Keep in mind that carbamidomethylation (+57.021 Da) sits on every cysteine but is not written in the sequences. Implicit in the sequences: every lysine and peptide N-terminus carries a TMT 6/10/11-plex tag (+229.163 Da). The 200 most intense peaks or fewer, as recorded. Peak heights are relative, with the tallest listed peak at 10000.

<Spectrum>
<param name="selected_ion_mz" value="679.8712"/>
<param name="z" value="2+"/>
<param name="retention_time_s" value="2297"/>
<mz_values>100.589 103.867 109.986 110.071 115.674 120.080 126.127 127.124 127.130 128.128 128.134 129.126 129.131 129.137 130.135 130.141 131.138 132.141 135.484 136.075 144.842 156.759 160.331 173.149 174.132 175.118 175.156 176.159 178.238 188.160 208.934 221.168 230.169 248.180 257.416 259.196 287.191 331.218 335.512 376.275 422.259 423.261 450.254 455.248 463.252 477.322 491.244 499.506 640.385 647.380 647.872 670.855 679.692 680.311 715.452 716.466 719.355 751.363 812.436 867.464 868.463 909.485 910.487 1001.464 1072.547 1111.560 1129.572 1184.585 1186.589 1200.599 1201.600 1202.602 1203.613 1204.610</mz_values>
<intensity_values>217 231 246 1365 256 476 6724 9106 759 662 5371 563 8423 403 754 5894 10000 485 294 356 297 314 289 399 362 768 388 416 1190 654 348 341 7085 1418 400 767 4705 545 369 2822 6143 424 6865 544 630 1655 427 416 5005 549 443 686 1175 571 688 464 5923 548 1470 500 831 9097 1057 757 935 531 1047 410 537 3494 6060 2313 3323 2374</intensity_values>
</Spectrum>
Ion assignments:
126.127	tag reporter
127.124	tag reporter
127.130	tag reporter
128.128	tag reporter
128.134	tag reporter
129.126	tag reporter
129.131	tag reporter
129.137	tag reporter
130.135	tag reporter
130.141	tag reporter
131.138	tag reporter
132.141	tag reporter iso1
136.075	immonium Y
230.169	cleaved tag
259.196	a1
287.191	b1
376.275	y1
422.259	a2
423.261	a2 iso1
450.254	b2
455.248	y6^2+
477.322	y2
640.385	y3
719.355	b5
812.436	y5
909.485	y6
910.487	y6 iso1
1072.547	y7
What it could be:
1) GYPGDYTK	99%
Mods: only the fixed ones; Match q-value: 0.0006; Species: Felis catus; Stretches of unproven order: G4-D5

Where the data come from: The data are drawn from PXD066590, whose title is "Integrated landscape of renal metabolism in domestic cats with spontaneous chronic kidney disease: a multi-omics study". The sample was obtained from Felis catus. Recorded for this sample: material: kidney cortex. Proteolysis was carried out with trypsin. These spectra were measured on Orbitrap Fusion Lumos.